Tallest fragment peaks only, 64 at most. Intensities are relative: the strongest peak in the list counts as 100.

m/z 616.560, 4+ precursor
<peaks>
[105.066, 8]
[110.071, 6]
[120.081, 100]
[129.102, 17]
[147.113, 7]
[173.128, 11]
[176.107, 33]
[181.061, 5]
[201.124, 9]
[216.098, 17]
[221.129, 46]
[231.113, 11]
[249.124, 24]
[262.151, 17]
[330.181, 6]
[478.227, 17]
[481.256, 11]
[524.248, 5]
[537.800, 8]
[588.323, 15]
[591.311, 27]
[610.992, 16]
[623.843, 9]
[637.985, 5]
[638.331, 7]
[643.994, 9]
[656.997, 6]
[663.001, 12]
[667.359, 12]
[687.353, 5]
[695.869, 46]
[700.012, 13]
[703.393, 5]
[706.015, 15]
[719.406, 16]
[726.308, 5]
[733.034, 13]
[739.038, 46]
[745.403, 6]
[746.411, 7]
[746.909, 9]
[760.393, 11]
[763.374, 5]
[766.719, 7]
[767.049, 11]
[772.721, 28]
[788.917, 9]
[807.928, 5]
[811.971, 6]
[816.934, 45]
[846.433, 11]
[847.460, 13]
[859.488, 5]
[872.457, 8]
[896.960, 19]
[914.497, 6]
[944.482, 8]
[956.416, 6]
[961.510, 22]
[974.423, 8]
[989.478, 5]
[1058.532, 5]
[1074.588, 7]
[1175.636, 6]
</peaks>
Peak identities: y2 (262.151), y4 (478.227), y5 (591.311), y6 (719.406), y7 (847.460), y8 (961.510), y8^2 (481.256), y9 (1074.588), y9^2 (537.800), y10 (1175.636), y10^2 (588.323), y11^2 (623.843), y12^2 (667.359), y13^2 (695.869), y14^2 (745.403), y15^2 (788.917), y16^2 (846.433), y17^2 (896.960), y18^3 (643.994), y19^3 (663.001), y20^3 (706.015), y21^3 (739.038), y22^3 (772.721), b2 (249.124), b9 (974.423), y8-NH3 (944.482), y13-NH3^2 (687.353), b2-H2O (231.113), b3-H2O (330.181), b9-H2O (956.416), a2 (221.129), int(TV-CO) (173.128), int(TV) (201.124), int(GSA) (216.098), Imm-H (110.071), Imm-F (120.081)
Candidate peptides:
1) FTVEGHTDSVGSATLNQKLSESR, 99%
Elemental formula: C103H167N31O39; Calculated monoisotopic mass: 2462.2037 Da; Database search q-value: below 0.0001; Protein: OmpA/MotB domain protein (Celly_1243, F0RGP2); Protein's organism: Cellulophaga lytica; Stretches of unproven order: S20-E21, S22-R23

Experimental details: Organisms in this study: Cellulophaga lytica and Pseudosulfitobacter pseudonitzschiae. The digest was prepared with trypsin. Spectra were acquired by HCD fragmentation; the instrument was Orbitrap Exploris 480.